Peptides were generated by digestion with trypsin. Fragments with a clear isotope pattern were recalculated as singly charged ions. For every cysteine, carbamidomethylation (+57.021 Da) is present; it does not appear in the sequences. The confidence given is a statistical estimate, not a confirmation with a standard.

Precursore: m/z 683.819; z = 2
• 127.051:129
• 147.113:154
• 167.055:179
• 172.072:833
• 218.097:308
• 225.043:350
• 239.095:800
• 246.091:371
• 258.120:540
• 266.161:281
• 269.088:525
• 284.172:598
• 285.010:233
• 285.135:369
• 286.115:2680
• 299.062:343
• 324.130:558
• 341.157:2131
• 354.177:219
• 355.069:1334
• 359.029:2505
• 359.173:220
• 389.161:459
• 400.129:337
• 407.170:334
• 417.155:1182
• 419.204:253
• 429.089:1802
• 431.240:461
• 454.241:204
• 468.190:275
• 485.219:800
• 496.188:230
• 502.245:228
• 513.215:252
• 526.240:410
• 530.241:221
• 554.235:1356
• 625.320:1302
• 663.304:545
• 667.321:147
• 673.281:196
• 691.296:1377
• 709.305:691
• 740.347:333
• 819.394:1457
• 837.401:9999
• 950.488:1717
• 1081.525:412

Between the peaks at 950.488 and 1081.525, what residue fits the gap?
For a gap of 131.037, the match is methionine (M), with residue mass 131.040.

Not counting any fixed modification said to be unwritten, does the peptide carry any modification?
The answer is yes: deamidation on N7.

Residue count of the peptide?
Residue count: 12.

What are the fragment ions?
y1 (147.113) | y2 (284.172) | y3 (431.240) | y5 (625.320) | y6 (740.347) | y7 (837.401) | y7++ (419.204) | y8 (950.488) | y9 (1081.525) | b2 (172.072) | b3 (286.115) | b4 (417.155) | b5 (530.241) | y2-H2O (266.161) | b3-NH3 (269.088) | b4-NH3 (400.129) | b5-NH3 (513.215) | a3 (258.120) | a4 (389.161) | a5 (502.245) | internal NM-CO (218.097) | internal NM (246.091) | internal HF (285.135) | internal NMI (359.173) | internal PN[+0.9840]GH (407.170) | internal PN[+0.9840]GHF (554.235) | internal PN[+0.9840]GHFH (691.296)

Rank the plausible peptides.
GNNMIPN[+0.9840]GHFHK
ID confidence: 99%

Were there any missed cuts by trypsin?
None present.